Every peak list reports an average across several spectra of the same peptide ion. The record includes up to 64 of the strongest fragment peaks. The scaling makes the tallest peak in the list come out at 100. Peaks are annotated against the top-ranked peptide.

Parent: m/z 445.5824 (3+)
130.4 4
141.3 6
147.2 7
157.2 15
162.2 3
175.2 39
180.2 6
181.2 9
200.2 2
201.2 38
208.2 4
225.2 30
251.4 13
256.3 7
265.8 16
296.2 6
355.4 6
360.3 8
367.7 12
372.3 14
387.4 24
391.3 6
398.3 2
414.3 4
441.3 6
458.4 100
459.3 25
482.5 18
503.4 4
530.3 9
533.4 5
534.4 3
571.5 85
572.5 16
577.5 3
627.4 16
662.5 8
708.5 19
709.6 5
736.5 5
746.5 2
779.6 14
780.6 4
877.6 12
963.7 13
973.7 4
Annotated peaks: 175.2 (y1 +R), 387.4 (y3 +VL), 458.4 (y4 +A), 571.5 (y5 +L), 708.5 (y6 +H), 779.6 (y7 +A), 963.7 (y9 +SP), 482.5 (y9++), 367.7 (y10+++ +H), 372.3 (b3 +YAH), 627.4 (b6 +SPA), 877.6 (b8 +HL), 157.2 (y1-H2O), 577.5 (y11-H2O++), 746.5 (b7-H2O), 572.5 (y5 isotope), 709.6 (y6 isotope), 780.6 (y7 isotope)
Peptide call: YAHSPAHLAVLR, very high, 99%
Explained intensity: 63%
Cleavages seen: 8 of 11
Order not shown by the fragments: Y1-A2, S4-P5, V10-L11

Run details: The material is from Zea mays. MS2 fragmentation method: HCD. MS2 resolution: low (0.5 m/z tolerance).